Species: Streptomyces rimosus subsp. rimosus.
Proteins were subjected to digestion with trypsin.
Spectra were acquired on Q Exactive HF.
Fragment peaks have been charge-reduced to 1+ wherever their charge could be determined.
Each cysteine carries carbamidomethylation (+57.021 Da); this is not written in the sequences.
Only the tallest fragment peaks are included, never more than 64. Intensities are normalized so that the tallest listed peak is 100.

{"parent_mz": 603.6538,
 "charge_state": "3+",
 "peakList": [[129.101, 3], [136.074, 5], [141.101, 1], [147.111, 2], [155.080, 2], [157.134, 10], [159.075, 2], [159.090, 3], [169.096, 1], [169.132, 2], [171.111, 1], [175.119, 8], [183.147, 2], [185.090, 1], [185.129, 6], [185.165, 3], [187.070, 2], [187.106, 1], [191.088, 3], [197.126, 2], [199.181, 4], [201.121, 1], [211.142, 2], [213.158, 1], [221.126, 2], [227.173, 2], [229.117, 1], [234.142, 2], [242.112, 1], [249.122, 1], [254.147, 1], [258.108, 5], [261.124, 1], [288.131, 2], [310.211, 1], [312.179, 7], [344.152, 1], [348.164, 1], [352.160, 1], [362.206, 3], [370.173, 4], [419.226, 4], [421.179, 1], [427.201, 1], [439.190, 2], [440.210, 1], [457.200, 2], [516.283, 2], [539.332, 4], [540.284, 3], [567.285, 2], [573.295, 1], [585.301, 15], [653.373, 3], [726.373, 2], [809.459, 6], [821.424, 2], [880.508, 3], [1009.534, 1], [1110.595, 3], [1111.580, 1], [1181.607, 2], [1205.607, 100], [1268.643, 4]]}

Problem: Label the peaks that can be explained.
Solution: 157.134 a2; 175.119 y1; 185.129 b2; 258.108 internal ADA; 312.179 y2; 427.201 y3; 540.284 y4; 653.373 y5; 809.459 y7; 880.508 y8; 1009.534 y9; 1110.595 y10; 1181.607 y11; 1268.643 y12

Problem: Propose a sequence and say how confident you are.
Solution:
* ALADAVSATEAGVLLDHR (secure)

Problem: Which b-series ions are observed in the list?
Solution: b2.